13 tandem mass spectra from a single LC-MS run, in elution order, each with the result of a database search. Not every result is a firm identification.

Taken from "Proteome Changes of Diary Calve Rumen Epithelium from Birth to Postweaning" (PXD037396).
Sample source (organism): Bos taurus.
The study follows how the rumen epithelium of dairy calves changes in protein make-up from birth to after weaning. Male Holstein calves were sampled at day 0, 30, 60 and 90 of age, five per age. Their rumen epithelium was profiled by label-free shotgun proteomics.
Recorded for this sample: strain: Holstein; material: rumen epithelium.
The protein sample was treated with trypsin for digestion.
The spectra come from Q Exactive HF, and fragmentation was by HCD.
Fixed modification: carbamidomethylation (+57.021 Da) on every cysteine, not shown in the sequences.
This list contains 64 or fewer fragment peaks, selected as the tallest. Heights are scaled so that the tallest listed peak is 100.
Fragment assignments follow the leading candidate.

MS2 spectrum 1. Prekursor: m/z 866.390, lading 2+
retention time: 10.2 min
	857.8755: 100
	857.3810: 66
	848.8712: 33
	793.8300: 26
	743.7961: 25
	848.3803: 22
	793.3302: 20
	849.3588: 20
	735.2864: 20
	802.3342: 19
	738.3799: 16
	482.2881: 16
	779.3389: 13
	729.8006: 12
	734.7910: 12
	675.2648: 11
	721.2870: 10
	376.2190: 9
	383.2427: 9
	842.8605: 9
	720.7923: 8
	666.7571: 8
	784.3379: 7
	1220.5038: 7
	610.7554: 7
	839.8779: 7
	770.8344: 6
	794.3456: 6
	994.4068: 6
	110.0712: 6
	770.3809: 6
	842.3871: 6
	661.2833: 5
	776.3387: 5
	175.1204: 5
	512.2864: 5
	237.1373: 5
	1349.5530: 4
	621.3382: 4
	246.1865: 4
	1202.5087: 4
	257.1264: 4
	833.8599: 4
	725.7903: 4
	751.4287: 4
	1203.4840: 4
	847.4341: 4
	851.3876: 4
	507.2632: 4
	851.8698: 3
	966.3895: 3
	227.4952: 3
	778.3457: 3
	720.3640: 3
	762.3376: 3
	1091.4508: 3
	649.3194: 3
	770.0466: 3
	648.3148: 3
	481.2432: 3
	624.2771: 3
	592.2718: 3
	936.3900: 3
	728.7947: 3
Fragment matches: none
Candidates, best first: unidentified

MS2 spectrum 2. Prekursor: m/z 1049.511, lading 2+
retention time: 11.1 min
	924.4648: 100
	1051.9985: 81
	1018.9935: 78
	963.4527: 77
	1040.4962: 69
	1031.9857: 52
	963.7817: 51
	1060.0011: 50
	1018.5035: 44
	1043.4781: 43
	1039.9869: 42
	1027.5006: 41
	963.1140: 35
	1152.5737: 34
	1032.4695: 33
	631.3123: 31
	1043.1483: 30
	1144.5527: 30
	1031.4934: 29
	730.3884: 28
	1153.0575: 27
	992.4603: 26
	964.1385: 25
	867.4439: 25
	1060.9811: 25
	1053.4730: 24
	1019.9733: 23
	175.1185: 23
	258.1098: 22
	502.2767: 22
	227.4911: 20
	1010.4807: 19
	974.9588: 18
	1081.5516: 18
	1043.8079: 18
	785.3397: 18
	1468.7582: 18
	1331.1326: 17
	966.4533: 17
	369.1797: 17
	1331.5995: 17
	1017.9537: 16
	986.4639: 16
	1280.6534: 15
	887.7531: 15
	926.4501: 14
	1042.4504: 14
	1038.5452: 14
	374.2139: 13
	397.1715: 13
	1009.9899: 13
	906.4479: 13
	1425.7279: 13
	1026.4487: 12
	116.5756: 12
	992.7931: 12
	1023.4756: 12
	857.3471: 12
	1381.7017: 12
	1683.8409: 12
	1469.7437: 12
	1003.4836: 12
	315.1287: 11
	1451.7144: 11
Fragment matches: {"175.1185": "y1+ +R", "374.2139": "y3+ +AQ", "502.2767": "y4+ +Q", "631.3123": "y5+ +E", "730.3884": "y6+ +V", "867.4439": "y7+ +H", "924.4648": "y8+ +G", "1280.6534": "y11+ +Q[Deamidated]AR", "1381.7017": "y12+ +T", "1683.8409": "y15+ +SQS", "258.1098": "b2+ +QE", "315.1287": "b3+ +G", "906.4479": "y8-H2O+", "1451.7144": "y13-NH3+", "397.1715": "b4-NH3+", "1039.9869": "prec-H2O++", "1040.4962": "prec-NH3++"}
Candidates, best first:
  QEGVSQSTQ[Deamidated]ARGHVEQAQR picked at isotope +1 85%
Monoisotopic mass: 2095.9995 Da
Order not fixed by the main ion series: Q1-E2, S5-S7, Q9-R11, A17-Q18

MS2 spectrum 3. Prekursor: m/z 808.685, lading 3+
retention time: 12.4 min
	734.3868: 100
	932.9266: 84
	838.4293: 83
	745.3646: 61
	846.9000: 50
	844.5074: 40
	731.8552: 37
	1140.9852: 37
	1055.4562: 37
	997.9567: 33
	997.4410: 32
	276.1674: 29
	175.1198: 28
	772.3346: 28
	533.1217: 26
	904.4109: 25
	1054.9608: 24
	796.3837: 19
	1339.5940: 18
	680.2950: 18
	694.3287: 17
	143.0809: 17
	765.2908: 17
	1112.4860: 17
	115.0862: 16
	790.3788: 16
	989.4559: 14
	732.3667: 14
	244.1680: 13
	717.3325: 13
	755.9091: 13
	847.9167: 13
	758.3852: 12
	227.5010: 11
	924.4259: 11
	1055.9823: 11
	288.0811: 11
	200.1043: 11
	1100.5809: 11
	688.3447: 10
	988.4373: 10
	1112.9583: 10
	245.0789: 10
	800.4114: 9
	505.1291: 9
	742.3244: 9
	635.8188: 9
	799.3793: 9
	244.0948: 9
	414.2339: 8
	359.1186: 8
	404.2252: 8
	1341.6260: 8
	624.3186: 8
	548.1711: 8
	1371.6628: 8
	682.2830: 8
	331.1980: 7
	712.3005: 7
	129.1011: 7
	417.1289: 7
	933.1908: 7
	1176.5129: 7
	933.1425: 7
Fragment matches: {"175.1198": "y1+ +R", "404.2252": "y3+ +TQ", "758.3852": "y6+ +PQE", "624.3186": "y10++", "688.3447": "y11++ +Q", "731.8552": "y12++ +S", "796.3837": "y13++ +E", "846.9000": "y14++ +T", "904.4109": "y15++ +D", "932.9266": "y16++ +G", "997.4410": "y17++ +E", "1054.9608": "y18++ +D", "1112.4860": "y19++ +D", "1140.9852": "y20++ +G", "1176.5129": "y21++ +A", "143.0809": "b2+ +AA", "200.1043": "b3+ +G", "924.4259": "y16-NH3++", "988.4373": "y17-H2O++", "115.0862": "a2+", "244.0948": "internal-AGD", "288.0811": "internal-GDD", "359.1186": "internal-AGDD", "1055.4562": "y18++ 13C"}
Candidates, best first:
  AAGDDEGDTESQTMTRPQETQR picked at isotope +1 99%
Monoisotopic mass: 2422.0303 Da
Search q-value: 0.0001
Order not fixed by the main ion series: T13-R16, P17-E19, T20-Q21

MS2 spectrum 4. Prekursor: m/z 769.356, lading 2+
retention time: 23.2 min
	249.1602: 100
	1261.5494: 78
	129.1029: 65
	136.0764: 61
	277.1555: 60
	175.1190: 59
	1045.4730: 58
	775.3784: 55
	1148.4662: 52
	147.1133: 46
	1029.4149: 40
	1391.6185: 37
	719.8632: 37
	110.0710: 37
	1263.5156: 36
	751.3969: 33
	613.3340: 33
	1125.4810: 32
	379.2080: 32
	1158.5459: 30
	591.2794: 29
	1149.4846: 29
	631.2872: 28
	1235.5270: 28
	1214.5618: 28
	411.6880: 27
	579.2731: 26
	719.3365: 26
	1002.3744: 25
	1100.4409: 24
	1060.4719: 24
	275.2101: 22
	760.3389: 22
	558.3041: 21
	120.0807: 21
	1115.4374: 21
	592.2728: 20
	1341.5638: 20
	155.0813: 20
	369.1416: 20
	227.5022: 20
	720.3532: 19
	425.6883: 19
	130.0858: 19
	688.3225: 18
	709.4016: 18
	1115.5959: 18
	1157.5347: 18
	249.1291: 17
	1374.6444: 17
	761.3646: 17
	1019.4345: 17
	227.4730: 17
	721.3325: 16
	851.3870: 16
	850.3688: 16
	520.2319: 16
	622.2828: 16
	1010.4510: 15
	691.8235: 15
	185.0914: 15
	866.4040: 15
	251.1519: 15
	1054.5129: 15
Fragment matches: {"147.1133": "y1+ +K", "275.2101": "y2+ +K", "1019.4345": "y8+", "1148.4662": "y9+ +E", "1261.5494": "y10+ +I", "631.2872": "y10++", "1374.6444": "y11+ +L", "277.1555": "b2+ +YL", "1029.4149": "b8+", "1100.4409": "b9+ +A", "1263.5156": "b10+ +Y", "1391.6185": "b11+ +K", "129.1029": "y1-H2O+", "130.0858": "y1-NH3+", "622.2828": "y10-H2O++", "249.1602": "a2+", "760.3389": "prec-H2O++", "136.0764": "Imm-Y"}
Candidates, best first:
  YLIEEDEDAYKK with a sodium ion in place of a proton (+21.982 Da); the site is not settled 90%

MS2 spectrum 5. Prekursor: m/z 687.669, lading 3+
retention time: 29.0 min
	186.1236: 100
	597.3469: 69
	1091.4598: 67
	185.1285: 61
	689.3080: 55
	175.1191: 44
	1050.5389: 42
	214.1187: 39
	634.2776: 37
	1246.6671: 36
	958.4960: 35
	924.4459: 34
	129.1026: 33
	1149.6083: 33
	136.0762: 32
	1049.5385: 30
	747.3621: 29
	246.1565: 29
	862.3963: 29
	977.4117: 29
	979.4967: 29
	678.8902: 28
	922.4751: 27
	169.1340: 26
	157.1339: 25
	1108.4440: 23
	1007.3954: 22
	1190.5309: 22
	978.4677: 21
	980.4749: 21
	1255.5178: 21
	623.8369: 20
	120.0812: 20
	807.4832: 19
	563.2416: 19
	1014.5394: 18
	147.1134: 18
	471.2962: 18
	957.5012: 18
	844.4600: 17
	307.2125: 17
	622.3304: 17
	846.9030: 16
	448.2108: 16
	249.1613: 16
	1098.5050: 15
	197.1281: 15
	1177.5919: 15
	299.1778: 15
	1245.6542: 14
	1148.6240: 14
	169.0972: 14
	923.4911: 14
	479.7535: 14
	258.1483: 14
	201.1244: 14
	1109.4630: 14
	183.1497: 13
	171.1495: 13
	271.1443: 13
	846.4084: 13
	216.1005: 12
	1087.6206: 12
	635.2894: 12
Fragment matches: {"147.1134": "y1+ +K", "958.4960": "y8+", "479.7535": "y8++", "846.4084": "y14++", "924.4459": "y16++ +GV", "214.1187": "b2+ +NV", "271.1443": "b3+ +G", "129.1026": "y1-H2O+", "258.1483": "y2-NH3+", "186.1236": "a2+", "120.0812": "Imm-F", "136.0762": "Imm-Y", "846.9030": "y14++ 13C"}
Candidates, best first:
  NVGVSFYADKPEVTQEQK plus a sodium ion in place of a proton (+21.982 Da), site not determined 40%

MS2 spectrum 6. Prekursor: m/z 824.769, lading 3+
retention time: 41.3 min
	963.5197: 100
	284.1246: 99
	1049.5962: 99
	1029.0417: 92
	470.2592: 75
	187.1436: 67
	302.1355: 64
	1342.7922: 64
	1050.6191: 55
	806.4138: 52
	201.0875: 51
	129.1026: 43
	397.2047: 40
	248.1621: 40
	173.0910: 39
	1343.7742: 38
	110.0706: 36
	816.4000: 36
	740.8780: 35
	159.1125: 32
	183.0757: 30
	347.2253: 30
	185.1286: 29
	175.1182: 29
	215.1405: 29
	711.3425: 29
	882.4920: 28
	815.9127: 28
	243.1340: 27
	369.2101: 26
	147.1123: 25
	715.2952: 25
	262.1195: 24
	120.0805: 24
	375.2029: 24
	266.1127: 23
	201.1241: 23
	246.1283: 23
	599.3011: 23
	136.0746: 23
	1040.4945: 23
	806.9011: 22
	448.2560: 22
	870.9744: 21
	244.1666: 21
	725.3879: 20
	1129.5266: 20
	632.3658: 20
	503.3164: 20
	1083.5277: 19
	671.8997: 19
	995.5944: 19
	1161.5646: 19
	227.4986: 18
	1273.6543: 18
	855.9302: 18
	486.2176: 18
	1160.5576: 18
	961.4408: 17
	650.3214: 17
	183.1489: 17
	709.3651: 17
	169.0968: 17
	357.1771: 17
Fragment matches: {"147.1123": "y1+ +K", "248.1621": "y2+ +T", "347.2253": "y3+ +V", "503.3164": "y5+ +GV", "632.3658": "y6+ +E", "882.4920": "y8+ +HL", "995.5944": "y9+ +L", "1342.7922": "y12+ +PHI", "671.8997": "y12++", "870.9744": "y15++ +FNH", "963.5197": "y17++ +GQ", "1029.0417": "y18++ +M", "201.0875": "b2+ +EA", "302.1355": "b3+ +T", "1129.5266": "b10+", "129.1026": "y1-H2O+", "215.1405": "y4-NH3++", "183.0757": "b2-H2O+", "284.1246": "b3-H2O+", "397.2047": "b4-H2O+", "173.0910": "a2+", "201.1241": "internal-VT", "243.1340": "internal-LE", "262.1195": "internal-FN", "110.0706": "Imm-H", "120.0805": "Imm-F"}
Candidates, best first:
  EATIMGQFNHPHILHLEGVVTK picked at isotope +1 99%
Monoisotopic mass: 2470.2791 Da
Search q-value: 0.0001
Order not fixed by the main ion series: E1-A2, G6-Q7, F8-H10, P11-I13, H15-L16, G18-V19

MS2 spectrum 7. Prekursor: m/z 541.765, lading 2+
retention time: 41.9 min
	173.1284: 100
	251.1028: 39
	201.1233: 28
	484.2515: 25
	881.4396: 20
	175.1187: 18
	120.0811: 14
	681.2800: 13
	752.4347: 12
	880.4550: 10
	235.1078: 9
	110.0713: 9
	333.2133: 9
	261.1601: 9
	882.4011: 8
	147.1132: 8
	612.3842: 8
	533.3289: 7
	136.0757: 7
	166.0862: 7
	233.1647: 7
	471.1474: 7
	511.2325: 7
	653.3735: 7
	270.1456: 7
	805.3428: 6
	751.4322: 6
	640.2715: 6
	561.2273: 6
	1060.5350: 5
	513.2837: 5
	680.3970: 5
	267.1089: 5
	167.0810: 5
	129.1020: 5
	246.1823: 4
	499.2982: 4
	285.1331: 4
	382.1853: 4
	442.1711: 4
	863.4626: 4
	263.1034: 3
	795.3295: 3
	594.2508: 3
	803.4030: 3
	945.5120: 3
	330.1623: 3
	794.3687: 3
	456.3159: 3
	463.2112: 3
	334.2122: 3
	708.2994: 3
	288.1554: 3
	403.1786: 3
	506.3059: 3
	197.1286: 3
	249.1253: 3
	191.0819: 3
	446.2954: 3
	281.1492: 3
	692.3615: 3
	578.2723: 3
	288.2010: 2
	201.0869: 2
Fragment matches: {"175.1187": "y1+ +R", "288.2010": "y2+ +L", "499.2982": "y4+ +PN", "612.3842": "y5+ +I", "484.2515": "y8++ +FAD[Cation:Na]", "263.1034": "b2+ +DF", "471.1474": "b4+ +AD[Cation:Na]", "681.2800": "b6+ +IP", "795.3295": "b7+ +N", "803.4030": "y7-NH3+", "235.1078": "a2+", "120.0811": "Imm-F"}
Candidates, best first:
  DFADIPNLR + a sodium ion in place of a proton (+21.982 Da) (site open) 90%
Probable co-eluting peptide: SISISMAGCR (2+), giving b2+ 201.1233, b3+ 288.1554, y4+ 463.2112, y5+ 594.2508, y7+ 794.3687

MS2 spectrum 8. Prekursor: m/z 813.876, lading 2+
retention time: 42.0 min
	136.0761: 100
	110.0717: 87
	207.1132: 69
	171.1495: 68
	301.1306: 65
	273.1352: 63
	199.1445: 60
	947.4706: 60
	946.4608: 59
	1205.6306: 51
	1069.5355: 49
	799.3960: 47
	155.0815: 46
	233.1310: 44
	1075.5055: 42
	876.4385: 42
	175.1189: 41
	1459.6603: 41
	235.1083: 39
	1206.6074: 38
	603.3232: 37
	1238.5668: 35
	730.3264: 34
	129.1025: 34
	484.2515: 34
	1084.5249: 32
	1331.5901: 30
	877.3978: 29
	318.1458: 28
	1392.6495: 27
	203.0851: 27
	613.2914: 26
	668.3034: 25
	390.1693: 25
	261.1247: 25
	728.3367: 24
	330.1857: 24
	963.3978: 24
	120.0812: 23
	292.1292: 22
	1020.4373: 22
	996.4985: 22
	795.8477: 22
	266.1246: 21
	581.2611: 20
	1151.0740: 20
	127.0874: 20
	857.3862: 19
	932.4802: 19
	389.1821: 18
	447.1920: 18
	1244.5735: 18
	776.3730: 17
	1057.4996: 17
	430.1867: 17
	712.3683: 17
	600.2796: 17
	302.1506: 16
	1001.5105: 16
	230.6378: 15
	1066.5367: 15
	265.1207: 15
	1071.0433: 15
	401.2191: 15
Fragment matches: {"484.2515": "y4+", "613.2914": "y5+ +E", "712.3683": "y6+ +V", "799.3960": "y7+ +S", "946.4608": "y8+ +F", "1075.5055": "y9+ +E", "1238.5668": "y10+ +Y", "1392.6495": "y12+ +GP", "235.1083": "b2+ +YA", "292.1292": "b3+ +G", "389.1821": "b4+ +P", "1057.4996": "y9-H2O+", "207.1132": "a2+", "318.1458": "internal-GPY", "390.1693": "internal-PYE", "110.0717": "Imm-H", "120.0812": "Imm-F", "136.0761": "Imm-Y", "947.4706": "y8+ 13C"}
Candidates, best first:
  YAGPYEFSVEHQSL 99%
Monoisotopic mass: 1625.7362 Da
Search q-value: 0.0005
Termini: one end was not made by the enzyme
Order not fixed by the main ion series: Y1-A2, H11-L14

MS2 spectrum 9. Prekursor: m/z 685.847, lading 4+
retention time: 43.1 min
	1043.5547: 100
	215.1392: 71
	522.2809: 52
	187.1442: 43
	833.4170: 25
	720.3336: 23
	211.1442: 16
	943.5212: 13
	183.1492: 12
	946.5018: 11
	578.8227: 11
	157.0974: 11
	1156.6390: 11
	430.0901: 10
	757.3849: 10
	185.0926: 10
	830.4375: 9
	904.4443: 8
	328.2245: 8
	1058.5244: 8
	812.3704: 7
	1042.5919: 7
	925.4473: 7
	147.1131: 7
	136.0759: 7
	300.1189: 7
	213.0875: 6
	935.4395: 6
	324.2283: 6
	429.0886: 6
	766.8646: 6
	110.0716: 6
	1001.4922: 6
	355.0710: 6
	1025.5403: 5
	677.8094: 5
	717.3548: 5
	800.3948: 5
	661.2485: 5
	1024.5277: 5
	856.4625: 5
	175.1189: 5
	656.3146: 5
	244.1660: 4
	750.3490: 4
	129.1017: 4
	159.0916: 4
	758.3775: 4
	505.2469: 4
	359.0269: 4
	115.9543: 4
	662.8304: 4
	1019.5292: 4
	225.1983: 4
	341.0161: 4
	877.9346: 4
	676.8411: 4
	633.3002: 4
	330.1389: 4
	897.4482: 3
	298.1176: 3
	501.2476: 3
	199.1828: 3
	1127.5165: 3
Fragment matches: {"147.1131": "y1+ +K", "757.3849": "y7+", "856.4625": "y8+ +V", "1019.5292": "y9+ +Y", "766.8646": "y14++", "812.3704": "b8+", "925.4473": "b9+ +L", "1024.5277": "b10+ +V", "129.1017": "y1-H2O+", "1001.4922": "y9-H2O+", "501.2476": "y9-H2O++", "110.0716": "Imm-H", "136.0759": "Imm-Y"}
Candidates, best first:
  IGCHGSSLLVLAPSEAEYVN[Deamidated]SLASHK 70%

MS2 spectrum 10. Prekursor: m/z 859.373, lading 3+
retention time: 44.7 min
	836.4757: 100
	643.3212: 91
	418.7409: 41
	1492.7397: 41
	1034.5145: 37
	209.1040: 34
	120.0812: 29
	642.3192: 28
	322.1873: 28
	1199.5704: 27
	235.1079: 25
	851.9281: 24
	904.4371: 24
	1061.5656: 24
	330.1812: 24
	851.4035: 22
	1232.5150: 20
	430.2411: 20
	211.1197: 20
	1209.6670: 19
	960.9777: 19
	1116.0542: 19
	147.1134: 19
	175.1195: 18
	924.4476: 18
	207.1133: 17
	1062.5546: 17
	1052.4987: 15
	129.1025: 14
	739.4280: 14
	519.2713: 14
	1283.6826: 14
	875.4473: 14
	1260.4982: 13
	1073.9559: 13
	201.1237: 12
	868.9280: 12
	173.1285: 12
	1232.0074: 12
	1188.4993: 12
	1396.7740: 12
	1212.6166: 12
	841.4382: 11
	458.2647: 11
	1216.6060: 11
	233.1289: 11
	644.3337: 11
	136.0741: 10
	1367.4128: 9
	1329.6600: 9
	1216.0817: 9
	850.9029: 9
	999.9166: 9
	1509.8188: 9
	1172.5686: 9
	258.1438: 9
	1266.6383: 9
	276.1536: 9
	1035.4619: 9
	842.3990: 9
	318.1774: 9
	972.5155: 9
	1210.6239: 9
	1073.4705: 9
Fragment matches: {"175.1195": "y1+ +R", "739.4280": "y7+", "836.4757": "y8+ +P", "418.7409": "y8++", "1209.6670": "y11+ +PYL", "1073.4705": "y18++", "1188.4993": "y20++ +DD", "1232.0074": "y21++ +S", "201.1237": "b2+ +IS", "173.1285": "a2+", "120.0812": "Imm-F", "136.0741": "Imm-Y", "1232.5150": "y21++ 13C"}
Candidates, best first:
  ISDDFGECCCTPYLPGGLHSLR plus a sodium ion in place of a proton (+21.982 Da), site not determined 40%

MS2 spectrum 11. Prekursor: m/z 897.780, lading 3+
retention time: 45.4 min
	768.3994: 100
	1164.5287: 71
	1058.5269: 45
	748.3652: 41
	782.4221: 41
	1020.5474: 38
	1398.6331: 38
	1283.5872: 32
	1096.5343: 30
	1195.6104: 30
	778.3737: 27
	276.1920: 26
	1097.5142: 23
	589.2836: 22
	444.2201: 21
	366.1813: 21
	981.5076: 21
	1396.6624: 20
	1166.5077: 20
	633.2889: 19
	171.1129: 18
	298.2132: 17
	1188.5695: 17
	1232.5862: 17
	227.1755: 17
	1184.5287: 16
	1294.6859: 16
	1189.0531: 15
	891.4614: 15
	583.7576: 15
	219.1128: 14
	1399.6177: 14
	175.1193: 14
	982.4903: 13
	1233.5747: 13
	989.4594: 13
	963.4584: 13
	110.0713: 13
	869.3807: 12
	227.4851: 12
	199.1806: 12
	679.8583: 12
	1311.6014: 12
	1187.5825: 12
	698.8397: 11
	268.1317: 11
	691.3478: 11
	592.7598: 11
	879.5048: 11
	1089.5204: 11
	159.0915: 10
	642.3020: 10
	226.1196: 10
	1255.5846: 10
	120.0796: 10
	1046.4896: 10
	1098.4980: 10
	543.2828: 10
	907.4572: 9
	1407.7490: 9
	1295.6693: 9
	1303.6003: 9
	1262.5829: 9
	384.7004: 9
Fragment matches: {"175.1193": "y1+ +R", "444.2201": "y4+ +GPD", "543.2828": "y5+ +V", "768.3994": "y7+ +PQ", "384.7004": "y7++", "981.5076": "y9+ +NV", "1096.5343": "y10+ +D", "1195.6104": "y11+ +V", "1294.6859": "y12+ +V", "1407.7490": "y13+ +I", "869.3807": "b8+", "1184.5287": "b11+ +IDS", "592.7598": "b11++", "1283.5872": "b12+ +V", "642.3020": "b12++", "1396.6624": "b13+ +I", "698.8397": "b13++", "748.3652": "b14++ +V", "1166.5077": "b11-H2O+", "583.7576": "b11-H2O++", "633.2889": "b12-H2O++", "1255.5846": "a12+", "891.4614": "prec-H2O+++"}
Candidates, best first:
  DRPQEADGIDSVIVVDNVPQVGPDR picked at isotope +1 90%
Monoisotopic mass: 2689.3307 Da
Order not fixed by the main ion series: D1-G8, I9-S11, N17-V18, P19-Q20, G22-D24

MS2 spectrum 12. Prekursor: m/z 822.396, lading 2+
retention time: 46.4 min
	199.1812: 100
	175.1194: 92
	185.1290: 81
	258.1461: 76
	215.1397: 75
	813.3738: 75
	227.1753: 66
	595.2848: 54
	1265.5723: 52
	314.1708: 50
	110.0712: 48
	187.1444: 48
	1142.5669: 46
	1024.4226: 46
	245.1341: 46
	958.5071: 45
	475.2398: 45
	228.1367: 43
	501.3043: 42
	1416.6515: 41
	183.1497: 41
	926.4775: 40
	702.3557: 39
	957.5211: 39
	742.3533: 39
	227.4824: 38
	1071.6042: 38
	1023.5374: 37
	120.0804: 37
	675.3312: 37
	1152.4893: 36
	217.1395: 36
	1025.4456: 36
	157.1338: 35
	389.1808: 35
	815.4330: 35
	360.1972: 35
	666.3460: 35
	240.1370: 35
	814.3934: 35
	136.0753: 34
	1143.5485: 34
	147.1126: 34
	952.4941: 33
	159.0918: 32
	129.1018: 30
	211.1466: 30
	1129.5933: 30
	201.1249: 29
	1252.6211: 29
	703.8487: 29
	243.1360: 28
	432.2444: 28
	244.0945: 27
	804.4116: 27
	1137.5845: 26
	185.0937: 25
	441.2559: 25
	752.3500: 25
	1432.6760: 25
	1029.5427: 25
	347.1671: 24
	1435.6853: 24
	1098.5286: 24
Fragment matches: {"147.1126": "y1+ +K", "595.2848": "y5+", "742.3533": "y6+ +F", "813.3738": "y7+ +A", "926.4775": "y8+ +L", "1142.5669": "y10+ +SE", "227.1753": "b2+ +LL", "129.1018": "y1-H2O+", "199.1812": "a2+", "120.0804": "Imm-F"}
Candidates, best first:
  LLNCSELAFTDMTK picked at isotope +1 85%
Monoisotopic mass: 1641.7742 Da
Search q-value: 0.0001
Order not fixed by the main ion series: N3-C4, S5-E6, T10-T13

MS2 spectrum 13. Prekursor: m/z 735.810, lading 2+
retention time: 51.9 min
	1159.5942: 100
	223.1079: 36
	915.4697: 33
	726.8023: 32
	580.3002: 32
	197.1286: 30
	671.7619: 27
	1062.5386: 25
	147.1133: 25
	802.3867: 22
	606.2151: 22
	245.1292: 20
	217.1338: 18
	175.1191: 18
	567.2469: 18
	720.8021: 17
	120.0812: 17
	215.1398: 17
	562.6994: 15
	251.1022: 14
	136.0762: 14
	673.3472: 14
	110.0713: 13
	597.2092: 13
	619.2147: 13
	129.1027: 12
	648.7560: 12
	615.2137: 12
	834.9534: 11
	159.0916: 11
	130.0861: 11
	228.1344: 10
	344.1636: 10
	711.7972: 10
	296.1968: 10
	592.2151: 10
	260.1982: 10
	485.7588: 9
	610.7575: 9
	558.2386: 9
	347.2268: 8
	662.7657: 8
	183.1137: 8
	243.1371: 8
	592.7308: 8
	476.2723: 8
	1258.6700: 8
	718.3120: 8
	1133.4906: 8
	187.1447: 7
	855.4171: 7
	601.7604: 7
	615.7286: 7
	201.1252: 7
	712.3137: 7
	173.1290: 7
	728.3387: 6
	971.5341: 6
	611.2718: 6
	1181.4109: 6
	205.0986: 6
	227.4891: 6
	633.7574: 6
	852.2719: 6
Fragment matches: {"147.1133": "y1+ +K", "260.1982": "y2+ +I", "347.2268": "y3+ +S", "476.2723": "y4+ +E", "1133.4906": "y9+", "567.2469": "y9++", "610.7575": "y10++ +S", "251.1022": "b2+ +SY", "129.1027": "y1-H2O+", "130.0861": "y1-NH3+", "558.2386": "y9-H2O++", "601.7604": "y10-H2O++", "223.1079": "a2+", "726.8023": "prec-H2O++", "136.0762": "Imm-Y"}
Candidates, best first:
  SYSPYDMLESIK + a calcium ion in place of two protons (+37.947 Da) (site open) 90%